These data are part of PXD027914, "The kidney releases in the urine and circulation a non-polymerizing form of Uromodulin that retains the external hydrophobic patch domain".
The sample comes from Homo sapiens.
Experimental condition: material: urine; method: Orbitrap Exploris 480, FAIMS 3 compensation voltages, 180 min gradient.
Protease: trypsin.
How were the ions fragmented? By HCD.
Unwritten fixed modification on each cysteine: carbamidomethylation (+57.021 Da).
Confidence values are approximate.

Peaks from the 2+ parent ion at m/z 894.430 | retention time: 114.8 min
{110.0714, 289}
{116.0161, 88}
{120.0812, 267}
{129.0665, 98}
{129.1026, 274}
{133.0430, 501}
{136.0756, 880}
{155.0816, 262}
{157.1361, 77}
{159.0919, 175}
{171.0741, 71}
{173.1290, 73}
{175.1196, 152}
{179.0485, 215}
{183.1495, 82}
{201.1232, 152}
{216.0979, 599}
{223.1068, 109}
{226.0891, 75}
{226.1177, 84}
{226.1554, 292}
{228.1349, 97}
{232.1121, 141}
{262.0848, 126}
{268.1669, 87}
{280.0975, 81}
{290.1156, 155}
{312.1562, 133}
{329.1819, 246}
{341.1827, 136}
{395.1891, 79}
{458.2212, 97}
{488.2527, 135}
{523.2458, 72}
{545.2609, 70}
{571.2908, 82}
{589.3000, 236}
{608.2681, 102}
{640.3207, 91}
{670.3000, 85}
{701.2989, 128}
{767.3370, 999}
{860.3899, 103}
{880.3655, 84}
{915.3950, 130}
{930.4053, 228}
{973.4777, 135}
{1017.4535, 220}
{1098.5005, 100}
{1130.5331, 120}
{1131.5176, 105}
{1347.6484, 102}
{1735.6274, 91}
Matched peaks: y6 767.34, imm Y 136.08, b2 216.10, imm C(cam) 133.04, int PK 226.16, imm F 120.08, b3 329.18, int PKDFT 589.30, y7 930.41, y8 1017.45, y1 179.05, int SI 201.12, int PKD 341.18, int PKDF 488.25, b3-NH3 312.16, y2-H2O 262.08, y9 1130.53, b4 458.22, int NL 228.13, b6-H2O 640.32, y2 280.10, int SI-CO 173.13, b5 545.26
Proposed sequence: TNLESILSYPKDFTC (99%)
Modified residues: only the fixed ones | Formula: C79H122N18O27S | Theoretical neutral mass: 1786.8448 Da | Backbone bonds with an ion: 10 of 14 | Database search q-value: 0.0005 | Source protein: Plasma protease C1 inhibitor (SERPING1, P05155) | Position in protein: 191-205 | Species: Homo sapiens | Neutral mass: 1786.845 Da | Order not shown by the fragments: T1-N2, P10-F13